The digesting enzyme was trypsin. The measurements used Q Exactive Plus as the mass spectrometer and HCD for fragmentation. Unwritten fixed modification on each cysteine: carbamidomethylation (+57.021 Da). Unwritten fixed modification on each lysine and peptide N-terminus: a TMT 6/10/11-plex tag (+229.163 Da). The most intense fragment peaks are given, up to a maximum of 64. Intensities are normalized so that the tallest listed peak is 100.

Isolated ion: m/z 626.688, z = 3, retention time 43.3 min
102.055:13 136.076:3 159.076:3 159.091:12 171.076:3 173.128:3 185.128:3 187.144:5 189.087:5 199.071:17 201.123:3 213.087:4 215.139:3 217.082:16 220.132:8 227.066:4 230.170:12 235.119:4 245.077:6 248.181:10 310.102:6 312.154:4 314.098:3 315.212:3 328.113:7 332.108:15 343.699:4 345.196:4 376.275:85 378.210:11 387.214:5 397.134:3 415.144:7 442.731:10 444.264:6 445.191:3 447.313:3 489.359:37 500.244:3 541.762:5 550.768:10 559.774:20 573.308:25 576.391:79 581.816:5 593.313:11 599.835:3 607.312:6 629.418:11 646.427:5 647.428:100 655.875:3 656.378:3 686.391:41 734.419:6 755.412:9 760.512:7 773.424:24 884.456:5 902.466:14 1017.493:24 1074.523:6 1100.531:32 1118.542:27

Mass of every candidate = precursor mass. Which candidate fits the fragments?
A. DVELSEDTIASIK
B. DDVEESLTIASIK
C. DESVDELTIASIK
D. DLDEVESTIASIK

DVELSEDTIASIK, option A.

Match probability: 0.99
Assignments: 376.275: y1 +K, 489.359: y2 +I, 576.391: y3 +S, 647.428: y4 +A, 760.512: y5 +I, 345.196: b1 +D, 444.264: b2 +V, 573.308: b3 +E, 686.391: b4 +L, 773.424: b5 +S, 902.466: b6 +E, 1017.493: b7 +D, 1118.542: b8 +T, 629.418: y4-H2O, 315.212: y4-H2O++, 755.412: b5-H2O, 884.456: b6-H2O, 1100.531: b8-H2O, 159.076: internal AS, 173.128: internal LS-CO, 185.128: internal IA, 187.144: internal TI-CO, 189.087: internal SE-CO, 199.071: internal SE-H2O, 201.123: internal LS, 215.139: internal TI, 217.082: internal SE, 227.066: internal ED-H2O, 245.077: internal ED, 314.098: internal SED-H2O, 332.108: internal SED, 445.191: internal LSED, 102.055: immonium E, 230.170: intact tag